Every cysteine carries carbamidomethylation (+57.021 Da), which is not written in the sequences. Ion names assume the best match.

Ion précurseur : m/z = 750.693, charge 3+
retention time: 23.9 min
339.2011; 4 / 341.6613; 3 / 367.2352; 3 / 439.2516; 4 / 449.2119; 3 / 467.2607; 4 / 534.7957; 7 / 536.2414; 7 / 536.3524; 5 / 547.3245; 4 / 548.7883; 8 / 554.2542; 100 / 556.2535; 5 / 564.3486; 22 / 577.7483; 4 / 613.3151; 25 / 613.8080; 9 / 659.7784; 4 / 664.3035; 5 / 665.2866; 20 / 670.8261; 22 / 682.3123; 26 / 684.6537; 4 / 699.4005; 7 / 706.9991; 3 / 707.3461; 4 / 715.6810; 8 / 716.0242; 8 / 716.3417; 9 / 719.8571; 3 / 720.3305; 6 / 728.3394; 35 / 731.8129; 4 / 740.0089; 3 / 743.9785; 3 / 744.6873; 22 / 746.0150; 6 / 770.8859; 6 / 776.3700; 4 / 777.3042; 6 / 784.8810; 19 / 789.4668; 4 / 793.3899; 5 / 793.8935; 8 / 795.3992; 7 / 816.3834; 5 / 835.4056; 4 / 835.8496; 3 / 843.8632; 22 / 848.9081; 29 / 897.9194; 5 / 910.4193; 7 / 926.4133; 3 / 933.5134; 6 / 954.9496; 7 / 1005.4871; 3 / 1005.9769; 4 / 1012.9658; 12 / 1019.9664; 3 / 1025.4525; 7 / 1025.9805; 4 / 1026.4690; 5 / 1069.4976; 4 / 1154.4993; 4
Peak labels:
- y5, 554.2542
- y6, 682.3123
- y6^2, 341.6613
- y7, 795.3992
- y8, 910.4193
- y9, 1025.4525
- y10, 1154.4993
- y10^2, 577.7483
- y15^2, 843.8632
- y18^2, 1012.9658
- b5, 564.3486
- b7, 789.4668
- b9, 933.5134
- b9^2, 467.2607
- b10^2, 548.7883
- b11^2, 613.3151
- b12^2, 670.8261
- b13^2, 728.3394
- b14^2, 784.8810
- b15^2, 848.9081
- b17^2, 954.9496
- y5-H2O, 536.2414
- y6-H2O, 664.3035
- y6-NH3, 665.2866
- b5-NH3, 547.3245
- b14-NH3^2, 776.3700
- a5, 536.3524
- parent-H2O^3, 744.6873
- int. PIQ, 339.2011
- int. PDVH, 449.2119
Match: PKPIQPQSGYEDDIQPDVHS (0.99)
Mods: none | Formula: C98H148N26O35 | Calculated mass: 2249.0600 Da | Matched intensity: 73% | Bonds covered: 11 of 19 | Residues whose order the peaks leave open: P1-K2, P3-Q5, P6-Q7, S8-G9, P16-D17, V18-S20

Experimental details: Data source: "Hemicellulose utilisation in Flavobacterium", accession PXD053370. Taxonomy: Flavobacterium sp. F52. The sample: strain: DSM2064 (UW101); material: whole cells; medium: minimal A medium with xyloglucan. Proteins were subjected to digestion with trypsin. Acquisition was done on Orbitrap Fusion.